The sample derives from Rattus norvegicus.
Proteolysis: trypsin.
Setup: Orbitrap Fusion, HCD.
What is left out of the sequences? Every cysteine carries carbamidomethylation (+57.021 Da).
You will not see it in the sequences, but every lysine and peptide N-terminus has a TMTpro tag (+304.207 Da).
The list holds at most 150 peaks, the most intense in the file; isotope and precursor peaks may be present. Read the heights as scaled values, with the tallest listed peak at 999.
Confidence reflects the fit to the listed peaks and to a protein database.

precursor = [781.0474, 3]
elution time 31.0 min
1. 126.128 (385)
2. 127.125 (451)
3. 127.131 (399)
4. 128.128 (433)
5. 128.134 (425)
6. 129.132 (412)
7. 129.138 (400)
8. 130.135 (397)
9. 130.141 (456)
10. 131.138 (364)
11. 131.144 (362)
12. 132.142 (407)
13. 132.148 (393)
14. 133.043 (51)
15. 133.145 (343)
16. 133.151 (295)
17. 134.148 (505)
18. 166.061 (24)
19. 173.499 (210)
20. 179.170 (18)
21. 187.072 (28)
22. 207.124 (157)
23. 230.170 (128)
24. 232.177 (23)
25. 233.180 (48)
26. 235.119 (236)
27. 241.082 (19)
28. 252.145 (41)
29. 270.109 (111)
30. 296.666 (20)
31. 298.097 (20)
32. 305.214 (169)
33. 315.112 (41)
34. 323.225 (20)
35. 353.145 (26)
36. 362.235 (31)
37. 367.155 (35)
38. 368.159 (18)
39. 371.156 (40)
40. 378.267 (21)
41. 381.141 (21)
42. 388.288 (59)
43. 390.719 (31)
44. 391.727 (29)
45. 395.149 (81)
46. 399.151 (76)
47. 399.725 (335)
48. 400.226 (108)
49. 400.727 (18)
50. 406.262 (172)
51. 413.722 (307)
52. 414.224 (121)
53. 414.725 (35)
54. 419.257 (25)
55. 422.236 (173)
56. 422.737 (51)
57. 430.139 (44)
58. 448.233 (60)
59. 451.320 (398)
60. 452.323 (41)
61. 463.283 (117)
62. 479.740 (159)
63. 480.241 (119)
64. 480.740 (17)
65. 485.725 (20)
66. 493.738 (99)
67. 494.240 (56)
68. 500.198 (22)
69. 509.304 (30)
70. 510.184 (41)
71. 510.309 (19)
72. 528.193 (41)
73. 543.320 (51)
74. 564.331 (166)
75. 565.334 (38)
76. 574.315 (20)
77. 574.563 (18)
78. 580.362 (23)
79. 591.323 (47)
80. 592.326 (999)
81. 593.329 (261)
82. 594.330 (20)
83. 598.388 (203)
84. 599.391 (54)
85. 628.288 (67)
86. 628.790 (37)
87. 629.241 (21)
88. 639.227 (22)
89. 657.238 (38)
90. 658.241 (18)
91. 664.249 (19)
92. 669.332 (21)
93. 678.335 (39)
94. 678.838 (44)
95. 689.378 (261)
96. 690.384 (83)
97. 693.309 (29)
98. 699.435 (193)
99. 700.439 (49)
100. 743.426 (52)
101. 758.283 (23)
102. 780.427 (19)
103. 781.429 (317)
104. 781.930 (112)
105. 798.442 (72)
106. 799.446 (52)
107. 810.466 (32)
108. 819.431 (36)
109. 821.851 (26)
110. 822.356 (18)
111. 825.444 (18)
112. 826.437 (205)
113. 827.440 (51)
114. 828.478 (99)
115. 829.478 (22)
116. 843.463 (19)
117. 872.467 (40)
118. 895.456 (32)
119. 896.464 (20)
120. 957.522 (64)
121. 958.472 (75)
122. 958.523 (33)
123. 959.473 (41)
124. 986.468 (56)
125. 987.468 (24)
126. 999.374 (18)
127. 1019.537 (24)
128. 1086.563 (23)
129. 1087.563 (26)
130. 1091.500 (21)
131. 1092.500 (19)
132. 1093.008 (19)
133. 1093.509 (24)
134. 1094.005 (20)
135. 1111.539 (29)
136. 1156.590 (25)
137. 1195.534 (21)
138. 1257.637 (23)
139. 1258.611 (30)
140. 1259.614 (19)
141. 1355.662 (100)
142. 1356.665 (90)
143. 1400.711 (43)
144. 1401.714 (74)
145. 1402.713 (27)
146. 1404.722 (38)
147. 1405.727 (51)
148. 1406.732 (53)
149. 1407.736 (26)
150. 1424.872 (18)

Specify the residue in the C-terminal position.
Lysine, symbol K.

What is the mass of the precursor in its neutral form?
M = (m/z − 1.00728) × 3 = 2340.120 Da.

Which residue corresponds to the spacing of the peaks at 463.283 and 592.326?
A residue mass of 129.043, that of glutamate (E), matches the observed gap of 129.043.

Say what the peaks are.
451.320: y1 | 598.388: y2 | 699.435: y3 | 828.478: y4 | 957.522: y5 | 1086.563: y6 | 1258.611: y8 | 1355.662: y9 | 678.335: y9(2+) | 406.262: b1 | 463.283: b2 | 592.326: b3 | 689.378: b4 | 826.437: b5 | 413.722: b5(2+) | 986.468: b6 | 493.738: b6(2+) | 628.288: b9(2+) | 821.851: b12(2+) | 810.466: y4-H2O | 669.332: y9-H2O(2+) | 574.315: b3-H2O | 378.267: a1 | 564.331: a3 | 798.442: a5 | 958.472: a6 | 187.072: int(GE) | 207.124: int(PH-CO) | 235.119: int(PH) | 270.109: int(PGD) | 298.097: int(HC) | 315.112: int(CPG) | 395.149: int(PHC) | 399.151: int(PGDE) | 430.139: int(CPGD) | 528.193: int(PGDEE) | 657.238: int(PGDEEE) | 664.249: int(PHCPGD) | 133.043: Imm-C(cam) | 305.214: tag ion | 126.128: reporter | 127.125: reporter | 127.131: reporter | 128.128: reporter | 128.134: reporter | 129.132: reporter | 129.138: reporter | 130.135: reporter | 130.141: reporter | 131.138: reporter | 131.144: reporter | 132.142: reporter | 132.148: reporter | 133.145: reporter | 133.151: reporter | 134.148: reporter | 414.224: b5(2+) 13C | 414.725: b5(2+) 13C2 | 452.323: y1 13C | 494.240: b6(2+) 13C | 565.334: a3 13C | 593.329: b3 13C | 594.330: b3 13C2 | 599.391: y2 13C | 628.790: b9(2+) 13C | 658.241: int(PGDEEE) 13C | 678.838: y9(2+) 13C | 690.384: b4 13C | 700.439: y3 13C | 799.446: a5 13C | 822.356: b12(2+) 13C | 827.440: b5 13C | 829.478: y4 13C | 958.523: y5 13C | 959.473: a6 13C | 987.468: b6 13C | 1087.563: y6 13C | 1259.614: y8 13C | 1356.665: y9 13C

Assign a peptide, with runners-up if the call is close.
TGEPHCPGDEEETFK, 99%

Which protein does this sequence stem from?
Carboxypeptidase D (Cpd, Q9JHW1), residues 304 to 318.

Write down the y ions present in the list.
y1, y2, y3, y4, y5, y6, y8 and y9.

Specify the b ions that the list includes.
b1, b2, b3, b4, b5, b6, b9 and b12.

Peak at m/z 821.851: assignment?
Identity of m/z 821.851: b12(2+) - the first 12 residues (TGEPHCPGDEEE), charge 2+.